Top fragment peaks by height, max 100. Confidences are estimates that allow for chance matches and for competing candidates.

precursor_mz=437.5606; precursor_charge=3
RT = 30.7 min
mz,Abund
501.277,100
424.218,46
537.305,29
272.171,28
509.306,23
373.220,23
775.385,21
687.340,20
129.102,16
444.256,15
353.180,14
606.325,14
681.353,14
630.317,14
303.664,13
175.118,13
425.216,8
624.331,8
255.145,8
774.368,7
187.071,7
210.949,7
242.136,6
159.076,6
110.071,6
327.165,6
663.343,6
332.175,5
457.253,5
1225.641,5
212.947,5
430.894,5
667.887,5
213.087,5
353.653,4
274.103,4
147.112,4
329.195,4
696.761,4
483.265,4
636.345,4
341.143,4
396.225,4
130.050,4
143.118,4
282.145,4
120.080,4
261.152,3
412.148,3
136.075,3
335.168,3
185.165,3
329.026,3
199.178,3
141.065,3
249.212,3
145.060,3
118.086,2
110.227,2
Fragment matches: 141.065 (int. SA-H2O), 145.060 (int. SG), 159.076 (int. SA), 175.118 (y(1)+), 187.071 (int. GE), 242.136 (y(5)-H2O++), 255.145 (y(2)-NH3+), 272.171 (y(2)+), 274.103 (int. SGE), 282.145 (b(3)+), 327.165 (int. PSAA), 335.168 (b(4)-H2O+), 353.180 (b(4)+), 373.220 (y(3)+), 396.225 (a(5)+), 424.218 (b(5)+), 444.256 (y(4)+), 483.265 (y(5)-H2O+), 501.277 (y(5)+), 509.306 (a(6)+), 537.305 (b(6)+), 606.325 (b(7)-H2O+), 624.331 (b(7)+), 630.317 (y(6)+), 663.343 (b(8)-H2O+), 681.353 (b(8)+), 687.340 (y(7)+), 774.368 (y(8)+)
Shortlist:
* PPSAALSGEGATPR (very strong, 99%)
Formula: C55H91N17O20
Monoisotopic mass: 1309.6626 Da
Share of listed intensity explained: 72%
Source protein: Period circadian protein homolog 1 (PER1, O15534)
Position in protein: 681-694
Taxon: Homo sapiens
Measured neutral mass: 1309.660 Da
Stretches of unproven order: P1-S3

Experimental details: Species sampled: Homo sapiens. The technique used to fragment the peptides was HCD.